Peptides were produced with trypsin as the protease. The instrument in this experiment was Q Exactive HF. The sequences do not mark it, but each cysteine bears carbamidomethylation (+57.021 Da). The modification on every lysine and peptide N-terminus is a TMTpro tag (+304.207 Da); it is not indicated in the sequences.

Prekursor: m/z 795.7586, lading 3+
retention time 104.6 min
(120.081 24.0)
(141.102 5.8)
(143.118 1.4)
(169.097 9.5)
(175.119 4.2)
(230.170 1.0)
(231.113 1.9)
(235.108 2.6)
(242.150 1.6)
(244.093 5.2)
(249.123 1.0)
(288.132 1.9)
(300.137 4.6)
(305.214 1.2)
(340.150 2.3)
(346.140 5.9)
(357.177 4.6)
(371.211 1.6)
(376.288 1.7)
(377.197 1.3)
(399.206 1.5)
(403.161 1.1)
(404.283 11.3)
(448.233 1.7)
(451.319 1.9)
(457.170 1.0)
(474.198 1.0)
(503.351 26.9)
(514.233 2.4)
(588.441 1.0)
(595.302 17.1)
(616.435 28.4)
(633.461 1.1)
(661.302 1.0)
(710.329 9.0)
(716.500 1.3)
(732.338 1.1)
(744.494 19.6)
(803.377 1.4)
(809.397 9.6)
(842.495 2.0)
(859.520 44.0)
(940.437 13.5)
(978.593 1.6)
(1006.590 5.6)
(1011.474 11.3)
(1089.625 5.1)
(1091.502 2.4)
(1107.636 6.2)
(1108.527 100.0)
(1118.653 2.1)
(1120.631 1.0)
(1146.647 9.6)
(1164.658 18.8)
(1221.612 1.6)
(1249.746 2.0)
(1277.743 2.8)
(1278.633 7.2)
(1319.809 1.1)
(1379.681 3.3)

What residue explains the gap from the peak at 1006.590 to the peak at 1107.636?
The spacing comes out at 101.046. That corresponds to threonine (T), residue mass 101.048.

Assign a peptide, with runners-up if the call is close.
VVLQDFTGIPAMVDFAAMR
Estimated confidence: very strong, 99%

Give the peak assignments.
ion	m/z
imm F	120.081
int PA-CO	141.102
int PA	169.097
y1	175.119
int FT-H2O	231.113
int LQ	242.150
int QD	244.093
int FT	249.123
int PAM	300.137
cleaved tag	305.214
int LQD	357.177
a1	376.288
y3	377.197
int PAMV	399.206
b1	404.283
y4	448.233
b2	503.351
int PAMVD	514.233
a3	588.441
y5	595.302
b3	616.435
int PAMVDF	661.302
y6	710.329
a4	716.500
b4	744.494
y7	809.397
b5-NH3	842.495
b5	859.520
y8	940.437
a6	978.593
b6	1006.590
y9	1011.474
b7-H2O	1089.625
y10-NH3	1091.502
b7	1107.636
y10	1108.527
b8-H2O	1146.647
b8	1164.658
y11	1221.612
a9	1249.746
b9	1277.743
y12	1278.633
y13	1379.681

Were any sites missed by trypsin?
Zero.